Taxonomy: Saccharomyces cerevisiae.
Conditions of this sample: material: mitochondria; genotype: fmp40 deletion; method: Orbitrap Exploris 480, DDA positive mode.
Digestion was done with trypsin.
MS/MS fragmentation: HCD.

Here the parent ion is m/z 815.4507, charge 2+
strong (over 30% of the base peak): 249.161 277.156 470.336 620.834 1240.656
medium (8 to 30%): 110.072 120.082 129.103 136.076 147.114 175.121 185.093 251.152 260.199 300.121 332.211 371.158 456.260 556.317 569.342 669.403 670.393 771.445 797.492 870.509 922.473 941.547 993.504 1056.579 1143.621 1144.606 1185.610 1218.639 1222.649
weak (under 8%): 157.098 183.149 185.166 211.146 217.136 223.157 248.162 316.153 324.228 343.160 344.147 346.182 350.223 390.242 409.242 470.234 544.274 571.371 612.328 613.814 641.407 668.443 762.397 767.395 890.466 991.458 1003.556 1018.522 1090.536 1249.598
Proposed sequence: IYIPSDAVTTLHATK
Confidence: tentative, 50%
Also possible: IYIPSDAVTTIHATK (tentative, 50%)
Labelled peaks, taking the likeliest candidate: b2 (277.156); a2 (249.161); y12 (1240.656); y12(2+) (620.834); y7 (771.445); imm. Y (136.076); y11 (1143.621); imm. H (110.072); PSDA internal (371.158); y4 (456.260); y8 (870.509); y6 (670.393); y1-H2O (129.103); PSD internal (300.121); y1 (147.114); y10 (1056.579); y5 (569.342); LH internal (251.152); b5-H2O (556.317); PS internal (185.093); y12-H2O (1222.649); y9 (941.547); IP internal (211.146); PS-CO internal (157.098); IP-CO internal (183.149); y2 (248.162); LH-CO internal (223.157); y12-NH3(2+) (612.328); b3 (390.242)